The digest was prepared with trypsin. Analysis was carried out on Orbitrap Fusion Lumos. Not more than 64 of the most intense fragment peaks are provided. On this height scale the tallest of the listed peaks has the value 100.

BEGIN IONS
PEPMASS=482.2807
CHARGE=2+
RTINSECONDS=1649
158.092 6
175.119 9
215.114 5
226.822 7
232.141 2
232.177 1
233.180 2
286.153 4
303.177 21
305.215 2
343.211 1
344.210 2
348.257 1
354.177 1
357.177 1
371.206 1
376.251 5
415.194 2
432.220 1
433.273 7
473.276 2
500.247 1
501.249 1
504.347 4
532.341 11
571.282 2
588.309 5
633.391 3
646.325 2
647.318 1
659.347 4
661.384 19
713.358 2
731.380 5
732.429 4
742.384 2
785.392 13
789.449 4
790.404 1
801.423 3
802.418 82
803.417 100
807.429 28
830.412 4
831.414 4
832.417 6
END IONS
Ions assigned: y3 at 303.177 | b4 at 661.384 | b3 at 532.341 | y1 at 175.119 | b2 at 433.273 | y1-NH3 at 158.092 | y6 at 588.309 | y2-NH3 at 215.114 | b1 at 376.251 | y3-NH3 at 286.153 | b6 at 789.449 | a3 at 504.347 | a4 at 633.391 | y6-NH3 at 571.282 | y2 at 232.141 | y4-NH3 at 415.194 | cleaved tag at 305.215 | precursor-H2O²⁺ at 473.276 | y4 at 432.220 | a1 at 348.257 | int(GVEA) at 357.177
Candidate sequences:
- [+304.2071]-AGVEAGR, probability 99%
Molecular formula: C34[13C]7H71N11[15N]2O13; Precursor error: -0.1 ppm; Share of listed intensity explained: 29%; Backbone bonds with an ion: 6 of 6; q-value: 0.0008